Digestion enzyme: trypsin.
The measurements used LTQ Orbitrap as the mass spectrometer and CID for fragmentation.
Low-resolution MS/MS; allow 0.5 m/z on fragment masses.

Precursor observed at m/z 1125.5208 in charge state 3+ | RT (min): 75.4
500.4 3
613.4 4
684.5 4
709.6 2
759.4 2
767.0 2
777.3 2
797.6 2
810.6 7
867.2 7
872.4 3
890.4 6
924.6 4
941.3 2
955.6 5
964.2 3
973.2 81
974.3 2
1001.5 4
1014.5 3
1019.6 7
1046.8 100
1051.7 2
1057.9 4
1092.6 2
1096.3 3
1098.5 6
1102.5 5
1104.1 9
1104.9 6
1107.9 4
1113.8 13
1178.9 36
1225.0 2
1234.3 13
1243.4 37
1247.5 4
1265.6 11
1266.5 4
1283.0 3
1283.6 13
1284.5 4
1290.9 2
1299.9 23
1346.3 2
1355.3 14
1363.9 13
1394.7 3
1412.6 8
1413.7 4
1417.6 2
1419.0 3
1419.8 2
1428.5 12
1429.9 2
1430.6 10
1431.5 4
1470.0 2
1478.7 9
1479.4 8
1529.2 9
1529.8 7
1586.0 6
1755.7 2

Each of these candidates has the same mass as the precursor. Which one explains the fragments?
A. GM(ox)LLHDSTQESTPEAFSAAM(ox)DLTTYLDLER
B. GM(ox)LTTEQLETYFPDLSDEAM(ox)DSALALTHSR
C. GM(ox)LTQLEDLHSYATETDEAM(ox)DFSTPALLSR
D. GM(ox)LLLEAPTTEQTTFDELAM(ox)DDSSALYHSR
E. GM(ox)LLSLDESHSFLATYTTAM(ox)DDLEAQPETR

Choice B, GM(ox)LTTEQLETYFPDLSDEAM(ox)DSALALTHSR. Counting the matched b and y ions gives 8 for A, 27 for B, 4 for C, 3 for D and 4 for E.

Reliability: near certain
Peak identities: 500.4 [y4]; 613.4 [y5]; 684.5 [y6]; 767.0 [y14^2+]; 777.3 [b7]; 797.6 [y7]; 810.6 [y15^2+]; 872.4 [b8-H2O]; 890.4 [b8]; 924.6 [y17^2+]; 955.6 [y9]; 973.2 [y18^2+]; 1001.5 [b9-H2O]; 1019.6 [b9]; 1046.8 [y19^2+]; 1102.5 [b10-H2O]; 1178.9 [y21^2+]; 1234.3 [y22-H2O^2+]; 1243.4 [y22^2+]; 1265.6 [b11-H2O]; 1283.6 [b11]; 1284.5 [b11 13C]; 1299.9 [y23^2+]; 1363.9 [y24^2+]; 1412.6 [b12-H2O]; 1417.6 [y13]; 1428.5 [y25^2+]; 1430.6 [b12]; 1431.5 [b12 13C]; 1478.7 [y26^2+]; 1529.2 [y27^2+]; 1586.0 [y28^2+]; 1755.7 [b15]